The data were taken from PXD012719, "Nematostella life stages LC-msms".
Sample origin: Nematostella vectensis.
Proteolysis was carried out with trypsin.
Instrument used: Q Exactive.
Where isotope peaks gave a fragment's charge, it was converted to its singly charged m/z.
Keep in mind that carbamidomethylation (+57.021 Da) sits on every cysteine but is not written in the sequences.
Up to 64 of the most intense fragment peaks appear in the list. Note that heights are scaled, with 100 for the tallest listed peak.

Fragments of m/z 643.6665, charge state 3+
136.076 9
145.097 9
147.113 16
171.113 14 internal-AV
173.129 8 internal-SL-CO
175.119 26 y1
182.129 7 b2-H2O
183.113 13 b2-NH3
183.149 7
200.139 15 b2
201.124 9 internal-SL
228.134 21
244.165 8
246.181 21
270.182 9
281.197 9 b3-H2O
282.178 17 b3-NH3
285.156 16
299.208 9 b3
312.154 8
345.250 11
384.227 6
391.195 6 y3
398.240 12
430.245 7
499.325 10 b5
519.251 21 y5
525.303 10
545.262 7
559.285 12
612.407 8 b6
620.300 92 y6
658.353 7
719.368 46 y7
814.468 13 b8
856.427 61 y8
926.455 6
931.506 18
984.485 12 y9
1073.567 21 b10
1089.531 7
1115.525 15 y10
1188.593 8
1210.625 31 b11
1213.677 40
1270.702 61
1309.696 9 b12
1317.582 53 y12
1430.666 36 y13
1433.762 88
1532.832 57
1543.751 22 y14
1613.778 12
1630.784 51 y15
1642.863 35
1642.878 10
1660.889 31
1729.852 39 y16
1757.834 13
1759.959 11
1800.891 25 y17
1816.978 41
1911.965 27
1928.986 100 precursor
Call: KAVSLISDMQHVTGATDR
Est. probability: 99%
Other possibilities: none
Modifications: none
Mass error: -0.5 ppm
Protein match: Eukaryotic translation initiation factor 3 subunit F (NEMVEDRAFT_v1g230299, A7SIV6)
Protein's organism: Nematostella vectensis